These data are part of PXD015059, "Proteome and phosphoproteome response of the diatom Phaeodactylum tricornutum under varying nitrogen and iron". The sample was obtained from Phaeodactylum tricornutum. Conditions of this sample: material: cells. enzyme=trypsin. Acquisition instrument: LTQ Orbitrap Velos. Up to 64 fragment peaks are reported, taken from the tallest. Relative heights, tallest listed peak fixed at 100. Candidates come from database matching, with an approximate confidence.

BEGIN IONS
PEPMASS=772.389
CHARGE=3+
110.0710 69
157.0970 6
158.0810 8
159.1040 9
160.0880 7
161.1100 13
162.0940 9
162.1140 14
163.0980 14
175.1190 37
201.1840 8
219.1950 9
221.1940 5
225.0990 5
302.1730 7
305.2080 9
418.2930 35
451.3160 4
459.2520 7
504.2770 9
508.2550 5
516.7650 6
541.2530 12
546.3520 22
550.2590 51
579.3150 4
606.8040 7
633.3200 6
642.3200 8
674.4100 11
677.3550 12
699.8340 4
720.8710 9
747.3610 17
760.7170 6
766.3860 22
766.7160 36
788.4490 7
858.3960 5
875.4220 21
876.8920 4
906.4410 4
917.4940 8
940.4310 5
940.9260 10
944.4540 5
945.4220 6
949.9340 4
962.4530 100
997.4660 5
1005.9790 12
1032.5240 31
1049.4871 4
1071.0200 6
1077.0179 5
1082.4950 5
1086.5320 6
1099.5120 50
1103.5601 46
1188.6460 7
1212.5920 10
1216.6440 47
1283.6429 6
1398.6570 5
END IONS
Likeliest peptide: [iTRAQ8plex]-LQQNEDALHSQNETLDR
Reliability: 99%
Mods: an iTRAQ 8-plex tag on the N-terminus
Theoretical neutral mass: 2314.1456 Da
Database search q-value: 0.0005
Taxon: Phaeodactylum tricornutum
Peak assignments: 175.1190: y1, 504.2770: y4, 633.3200: y5, 747.3610: y6, 875.4220: y7, 962.4530: y8, 1099.5120: y9, 550.2590: y9++, 1212.5920: y10, 606.8040: y10++, 1283.6429: y11, 642.3200: y11++, 1398.6570: y12, 699.8340: y12++, 418.2930: b1, 546.3520: b2, 674.4100: b3, 788.4490: b4, 917.4940: b5, 1032.5240: b6, 1103.5601: b7, 1216.6440: b8, 677.3550: b9++, 720.8710: b10++, 906.4410: b13++, 1071.0200: b16++, 858.3960: y7-NH3, 945.4220: y8-NH3, 1082.4950: y9-NH3, 541.2530: y9-H2O++, 876.8920: y15-NH3++, 940.4310: y16-H2O++, 940.9260: y16-NH3++, 1086.5320: b7-NH3, 1188.6460: a8, 766.3860: p-H2O+++, 766.7160: p-NH3+++, 225.0990: HS internal, 110.0710: Imm-H